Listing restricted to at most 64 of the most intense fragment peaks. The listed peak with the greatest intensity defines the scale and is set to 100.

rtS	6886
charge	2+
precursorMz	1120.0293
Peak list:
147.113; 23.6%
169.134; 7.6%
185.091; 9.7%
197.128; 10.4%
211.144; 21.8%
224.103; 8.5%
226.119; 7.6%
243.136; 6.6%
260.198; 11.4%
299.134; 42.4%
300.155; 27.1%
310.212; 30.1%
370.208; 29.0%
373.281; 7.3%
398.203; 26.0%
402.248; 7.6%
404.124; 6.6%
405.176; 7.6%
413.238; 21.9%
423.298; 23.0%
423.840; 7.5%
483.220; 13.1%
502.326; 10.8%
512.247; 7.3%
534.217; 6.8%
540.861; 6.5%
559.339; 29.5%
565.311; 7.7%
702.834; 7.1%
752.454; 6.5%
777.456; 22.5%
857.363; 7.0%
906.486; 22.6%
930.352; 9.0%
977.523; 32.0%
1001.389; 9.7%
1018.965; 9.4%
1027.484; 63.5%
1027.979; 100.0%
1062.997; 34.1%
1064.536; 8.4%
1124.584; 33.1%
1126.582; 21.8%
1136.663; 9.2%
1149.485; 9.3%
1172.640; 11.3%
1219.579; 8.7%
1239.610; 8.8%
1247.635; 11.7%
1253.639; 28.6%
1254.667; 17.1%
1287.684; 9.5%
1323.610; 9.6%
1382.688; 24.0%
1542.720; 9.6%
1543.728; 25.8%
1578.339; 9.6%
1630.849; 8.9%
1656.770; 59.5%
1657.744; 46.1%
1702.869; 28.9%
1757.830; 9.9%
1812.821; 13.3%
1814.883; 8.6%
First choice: [Carbamyl]-AAPSGGVNC[Carbamidomethyl]EEFAEFQELLK
Conf.: 90%
Chemical formula: C97H147N25O34S
Theoretical neutral mass: 2238.0263 Da
Error: +7.9 ppm
Share of listed intensity explained: 52%
Source protein: Protein MIX23 (MIX23, Q4VC31)
Protein positions: 2-21
Organism: Homo sapiens
Observed mass: 2238.044 Da
Labelled peaks:
* 1027.979 = y18^2 13C
* 1027.484 = y18^2
* 1656.770 = y13
* 299.134 = internal PSGG
* 1062.997 = y19^2
* 1124.584 = y9
* 977.523 = y8
* 1253.639 = y10
* 398.203 = internal PSGGV
* 1382.688 = y11
* 147.113 = y1
* 906.486 = y7
* 777.456 = y6
* 1812.821 = y15
* 260.198 = y2
* 502.326 = y4
* 1542.720 = y12
* 1018.965 = y18-NH3^2
* 405.176 = internal EFQ
* 512.247 = internal PSGGVN
* 373.281 = y3
* 857.363 = b9
* 534.217 = internal EFQE
* 404.124 = internal NC[Carbamidomethyl]E
Probably mixed in: PLVIIAEDVDGEALSTLVLNR, 2+, precursor 1119.12. Ions: b2 211.144, b3 310.212, y3 402.248, b4 423.298, y12 1287.684

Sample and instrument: organism=Homo sapiens. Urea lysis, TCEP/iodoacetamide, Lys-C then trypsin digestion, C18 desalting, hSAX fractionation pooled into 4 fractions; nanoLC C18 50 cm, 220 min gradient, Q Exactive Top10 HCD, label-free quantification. Experimental condition: strain: NB4; material: cells; medium: RPMI-1640; method: label-free nanoLC-MS/MS, Q Exactive, Top10 HCD. The peptides come from proteins digested with trypsin. Fragmented by HCD.